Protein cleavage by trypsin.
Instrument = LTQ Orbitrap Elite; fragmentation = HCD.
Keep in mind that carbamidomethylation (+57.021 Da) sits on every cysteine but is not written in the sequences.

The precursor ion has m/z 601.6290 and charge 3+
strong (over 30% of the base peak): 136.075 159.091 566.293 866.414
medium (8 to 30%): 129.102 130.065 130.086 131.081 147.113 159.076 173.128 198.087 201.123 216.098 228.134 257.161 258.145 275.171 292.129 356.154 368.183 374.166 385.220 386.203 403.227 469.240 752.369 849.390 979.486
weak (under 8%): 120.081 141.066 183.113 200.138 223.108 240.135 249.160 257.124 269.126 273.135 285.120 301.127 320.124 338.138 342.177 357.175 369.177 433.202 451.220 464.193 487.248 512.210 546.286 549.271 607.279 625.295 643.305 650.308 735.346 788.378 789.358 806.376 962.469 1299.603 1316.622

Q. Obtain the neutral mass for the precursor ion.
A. 1801.865 Da; that is (m/z − 1.00728) times 3.

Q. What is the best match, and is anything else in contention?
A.
1) ASQSISSYLNWYQQK | secure

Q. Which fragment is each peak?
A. y1-H2O = 129.10, y1-NH3 = 130.09, a2 = 131.08, Y immonium = 136.08, b2-H2O = 141.07, y1 = 147.11, b2 = 159.08, W immonium = 159.09, int. SI-CO = 173.13, int. SI-H2O = 183.11, int. SQ-H2O = 198.09, int. LN-CO = 200.14, int. SI = 201.12, int. SQ = 216.10, int. LN = 228.13, int. QQ = 257.12, y2-H2O = 257.16, y2-NH3 = 258.15, b3-H2O = 269.13, int. NW-CO = 273.14, y2 = 275.17, int. YQ = 292.13, int. NW = 301.13, b4-H2O = 356.15, b4 = 374.17, y3-H2O = 385.22, y3-NH3 = 386.20, y3 = 403.23, int. ISSY = 451.22, int. NWY = 464.19, b5-H2O = 469.24, b5 = 487.25, y4-NH3 = 549.27, y4 = 566.29, b7-H2O = 643.31, y10-NH3²⁺ = 650.31, y5-NH3 = 735.35, y5 = 752.37, y6-NH3 = 849.39, y6 = 866.41, y7-NH3 = 962.47, y10-NH3 = 1299.60, y10 = 1316.62

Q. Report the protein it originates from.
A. Immunoglobulin kappa variable 1-39 (IGKV1-39, P01597), residues 47 to 61.

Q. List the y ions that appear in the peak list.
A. y1, y2, y3, y4, y5, y6 and y10.